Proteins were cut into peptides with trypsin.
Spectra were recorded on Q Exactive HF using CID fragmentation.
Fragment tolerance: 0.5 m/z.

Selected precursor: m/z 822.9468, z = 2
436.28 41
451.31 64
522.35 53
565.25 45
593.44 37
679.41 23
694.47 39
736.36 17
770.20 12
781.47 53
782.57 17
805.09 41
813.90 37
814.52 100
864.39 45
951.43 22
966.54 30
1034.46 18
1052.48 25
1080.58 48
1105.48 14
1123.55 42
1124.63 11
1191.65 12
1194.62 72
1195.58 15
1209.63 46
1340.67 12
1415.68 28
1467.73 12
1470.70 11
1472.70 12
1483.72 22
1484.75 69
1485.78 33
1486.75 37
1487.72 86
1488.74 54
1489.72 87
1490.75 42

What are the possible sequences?
(tmtpro)-MENGQSTAAK(tmtpro)
Estimated probability: 0.99

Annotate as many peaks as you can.
y1 +K(tmtpro) (451.31) | y2 +A (522.35) | y3 +A (593.44) | y4 +T (694.47) | y5 +S (781.47) | y7 +GQ (966.54) | y8 +N (1080.58) | y9 +E (1209.63) | b1 +(tmtpro)-M (436.28) | b2 +E (565.25) | b3 +N (679.41) | b4 +G (736.36) | b5 +Q (864.39) | b6 +S (951.43) | b7 +T (1052.48) | b8 +A (1123.55) | b9 +A (1194.62) | y9-H2O (1191.65) | b7-H2O (1034.46) | b8-H2O (1105.48) | parent-H2O++ (813.90) | y5 isotope (782.57) | b8 isotope (1124.63) | b9 isotope (1195.58)

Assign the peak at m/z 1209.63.
m/z 1209.63 is due to y9, that is, the last 9 residues (ENGQSTAAK), charge 1+.